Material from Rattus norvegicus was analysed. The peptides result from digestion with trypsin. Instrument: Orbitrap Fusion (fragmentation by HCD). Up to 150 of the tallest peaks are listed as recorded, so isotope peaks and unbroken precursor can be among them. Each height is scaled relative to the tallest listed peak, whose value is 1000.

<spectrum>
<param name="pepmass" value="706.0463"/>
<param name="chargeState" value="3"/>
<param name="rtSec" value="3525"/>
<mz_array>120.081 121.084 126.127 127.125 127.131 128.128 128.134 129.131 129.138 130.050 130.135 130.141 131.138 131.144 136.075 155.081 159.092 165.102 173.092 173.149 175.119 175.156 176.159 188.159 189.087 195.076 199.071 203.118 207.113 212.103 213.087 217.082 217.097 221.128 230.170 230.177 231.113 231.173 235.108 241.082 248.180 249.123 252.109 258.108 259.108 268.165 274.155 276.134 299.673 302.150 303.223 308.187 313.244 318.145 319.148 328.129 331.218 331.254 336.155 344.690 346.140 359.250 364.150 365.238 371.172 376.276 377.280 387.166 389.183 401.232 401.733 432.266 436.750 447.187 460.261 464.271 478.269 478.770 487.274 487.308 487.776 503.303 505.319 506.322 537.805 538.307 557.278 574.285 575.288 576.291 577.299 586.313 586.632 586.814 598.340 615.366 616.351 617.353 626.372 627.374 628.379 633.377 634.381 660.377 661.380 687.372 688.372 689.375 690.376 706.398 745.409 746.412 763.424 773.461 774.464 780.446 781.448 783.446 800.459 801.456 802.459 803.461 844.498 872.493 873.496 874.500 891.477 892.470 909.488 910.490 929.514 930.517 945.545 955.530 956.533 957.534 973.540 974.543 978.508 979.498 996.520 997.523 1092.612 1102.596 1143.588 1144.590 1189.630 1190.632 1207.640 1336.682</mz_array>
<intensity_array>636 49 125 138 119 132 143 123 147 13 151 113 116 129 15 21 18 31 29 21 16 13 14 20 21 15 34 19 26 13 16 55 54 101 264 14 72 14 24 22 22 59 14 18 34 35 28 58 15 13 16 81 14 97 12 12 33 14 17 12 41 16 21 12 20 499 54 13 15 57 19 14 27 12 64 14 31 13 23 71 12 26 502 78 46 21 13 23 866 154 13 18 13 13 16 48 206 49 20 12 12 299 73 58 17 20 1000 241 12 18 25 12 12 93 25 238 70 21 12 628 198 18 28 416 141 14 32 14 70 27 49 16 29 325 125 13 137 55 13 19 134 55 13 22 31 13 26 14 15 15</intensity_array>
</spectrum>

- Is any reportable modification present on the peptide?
  Yes (a TMT 6/10/11-plex tag on the N-terminus and a TMT 6/10/11-plex tag on K14).

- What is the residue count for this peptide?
  A total of 14 residues.

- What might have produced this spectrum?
  (tmt)-TEDLLATFSEFQEK(tmt)
ID confidence: 99%
Alternatives: none found

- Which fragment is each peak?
  imm(F) at 120.081, imm(F) 13C at 121.084, reporter ion at 126.127, reporter ion at 127.125, reporter ion at 127.131, reporter ion at 128.128, reporter ion at 128.134, reporter ion at 129.131, reporter ion at 129.138, reporter ion at 130.135, reporter ion at 130.141, reporter ion at 131.138, reporter ion at 131.144, internal AT-H2O at 155.081, internal AT at 173.092, internal SE-CO at 189.087, internal SE-H2O at 199.071, internal FS-CO at 207.113, internal SE at 217.082, internal FS-H2O at 217.097, internal TF-CO at 221.128, intact tag at 230.170, internal TF-H2O at 231.113, intact tag 13C at 231.173, internal FS at 235.108, internal TF at 249.123, internal QE at 258.108, internal FQ at 276.134, a1 at 303.223, y3-H2O++ at 308.187, internal TFS-H2O at 318.145, internal TFS-H2O 13C at 319.148, b1 at 331.218, internal TFS at 336.155, internal FSE-H2O at 346.140, y1-NH3 at 359.250, internal FSE at 364.150, y1 at 376.276, y1 13C at 377.280, a2 at 432.266, b2 at 460.261, y2-H2O at 487.308, y2 at 505.319, y2 13C at 506.322, b3-H2O at 557.278, b3 at 575.288, b3 13C at 576.291, b3 13C2 at 577.299, y3-H2O at 615.366, y3-NH3 at 616.351, y3-NH3 13C at 617.353, y3 at 633.377, y3 13C at 634.381, a4 at 660.377, a4 13C at 661.380, b4 at 688.372, b4 13C at 689.375, b4 13C2 at 690.376, y4-NH3 at 763.424, a5 at 773.461, a5 13C at 774.464, y4 at 780.446, y4 13C at 781.448, b5-H2O at 783.446, b5 at 801.456, b5 13C at 802.459, b5 13C2 at 803.461, a6 at 844.498, b6 at 872.493, b6 13C at 873.496, b6 13C2 at 874.500, y5-H2O at 891.477, y5 at 909.488, y5 13C at 910.490, a7 at 945.545, b7-H2O at 955.530, b7-H2O 13C at 956.533, b7-H2O 13C2 at 957.534, b7 at 973.540, b7 13C at 974.543, y6-H2O at 978.508, y6-NH3 at 979.498, y6 at 996.520, y6 13C at 997.523, b8-H2O at 1102.596, y7 at 1143.588, y7 13C at 1144.590, b9-H2O at 1189.630, b9-H2O 13C at 1190.632, b9 at 1207.640, b10 at 1336.682